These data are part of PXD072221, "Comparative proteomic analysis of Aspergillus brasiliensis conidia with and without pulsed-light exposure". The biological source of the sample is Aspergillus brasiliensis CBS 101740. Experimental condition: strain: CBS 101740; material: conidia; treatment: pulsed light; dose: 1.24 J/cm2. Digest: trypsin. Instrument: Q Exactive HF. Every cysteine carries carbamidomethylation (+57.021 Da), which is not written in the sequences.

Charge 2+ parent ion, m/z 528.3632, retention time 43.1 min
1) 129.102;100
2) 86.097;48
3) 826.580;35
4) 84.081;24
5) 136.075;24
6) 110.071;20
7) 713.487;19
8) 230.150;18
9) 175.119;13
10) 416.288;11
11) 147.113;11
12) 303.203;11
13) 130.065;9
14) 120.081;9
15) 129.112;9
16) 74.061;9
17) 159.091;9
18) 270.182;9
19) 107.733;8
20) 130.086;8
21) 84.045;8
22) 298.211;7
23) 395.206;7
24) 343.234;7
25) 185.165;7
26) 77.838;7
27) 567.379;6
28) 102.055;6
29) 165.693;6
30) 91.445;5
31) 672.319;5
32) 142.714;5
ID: TKLAIILGVK
Assignment confidence: 0.99
Modified residues: none | Precursor mass error: +0.4 ppm | Matched intensity: 66% | From protein: Short-chain dehydrogenase (ASPBRDRAFT_163630, A0A1L9U3Z2) | Taxon: Aspergillus brasiliensis | Measured neutral mass: 1054.712 Da
Assigned peaks:
1) 129.102;100 y1-H2O
2) 86.097;48 imm. L/I
3) 826.580;35 y8
4) 84.081;24 imm. K-NH3
5) 136.075;24 unknown
6) 110.071;20 unknown
7) 713.487;19 y7
8) 230.150;18 b2
9) 175.119;13 unknown
10) 416.288;11 y4
11) 147.113;11 y1
12) 303.203;11 y3
13) 130.065;9 unknown
14) 120.081;9 unknown
15) 129.112;9 unknown
16) 74.061;9 a1
17) 159.091;9 unknown
18) 270.182;9 int. LGV
19) 107.733;8 unknown
20) 130.086;8 y1-NH3
21) 84.045;8 unknown
22) 298.211;7 int. LAI
23) 395.206;7 unknown
24) 343.234;7 b3
25) 185.165;7 unknown
26) 77.838;7 unknown
27) 567.379;6 unknown
28) 102.055;6 unknown
29) 165.693;6 unknown
30) 91.445;5 unknown
31) 672.319;5 unknown
32) 142.714;5 unknown